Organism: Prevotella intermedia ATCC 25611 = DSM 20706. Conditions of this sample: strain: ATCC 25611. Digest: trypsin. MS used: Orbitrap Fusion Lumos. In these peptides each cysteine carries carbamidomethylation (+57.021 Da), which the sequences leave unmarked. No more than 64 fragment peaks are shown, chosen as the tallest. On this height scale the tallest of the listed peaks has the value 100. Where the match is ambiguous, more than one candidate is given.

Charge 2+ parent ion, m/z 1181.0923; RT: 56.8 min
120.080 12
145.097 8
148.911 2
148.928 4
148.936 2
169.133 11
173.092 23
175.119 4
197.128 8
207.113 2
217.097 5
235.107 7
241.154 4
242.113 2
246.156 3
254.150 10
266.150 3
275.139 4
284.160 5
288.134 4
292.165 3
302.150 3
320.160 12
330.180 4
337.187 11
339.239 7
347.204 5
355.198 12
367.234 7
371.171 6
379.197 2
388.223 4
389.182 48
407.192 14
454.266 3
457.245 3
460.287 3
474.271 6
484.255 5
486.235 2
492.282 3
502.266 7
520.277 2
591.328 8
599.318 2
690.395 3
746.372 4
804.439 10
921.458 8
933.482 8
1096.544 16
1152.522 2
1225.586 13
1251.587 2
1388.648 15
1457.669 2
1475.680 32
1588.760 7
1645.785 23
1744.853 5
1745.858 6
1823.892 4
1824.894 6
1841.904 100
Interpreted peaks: 175.12: y1 +R, 246.16: y2 +A, 347.20: y3 +T, 460.29: y4 +L, 591.33: y5 +M, 690.40: y6 +V, 804.44: y7 +N, 933.48: y8 +E, 1096.54: y9 +Y, 1225.59: y10 +E, 1388.65: y11 +Y, 1475.68: y12 +S, 1588.76: y13 +I, 1645.79: y14 +G, 1744.85: y15 +V, 1841.90: y16 +P, 921.46: y16(2+), 173.09: b2 +TA, 320.16: b3 +F, 407.19: b4 +S, 520.28: b5 +I, 330.18: y3-NH3, 1457.67: y12-H2O, 1823.89: y16-H2O, 1824.89: y16-NH3, 302.15: b3-H2O, 389.18: b4-H2O, 502.27: b5-H2O, 599.32: b6-H2O, 145.10: a2, 292.17: a3, 379.20: a4, 492.28: a5, 169.13: int. PV-CO, 197.13: int. PV, 207.11: int. FS-CO, 217.10: int. FS-H2O, 235.11: int. FS, 254.15: int. PVG, 367.23: int. IPVG, 454.27: int. PVGIS, 120.08: imm F, 1745.86: y15+i
Peptide: TAFSIPVGISYEYENVMLTAR
Estimated probability: 0.99
Chemical formula: C107H165N25O33S | Precursor mass error: -0.9 ppm | Backbone bonds with an ion: 19 of 20 | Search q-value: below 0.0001 | Species: Prevotella intermedia | Order taken from the database: T1-A2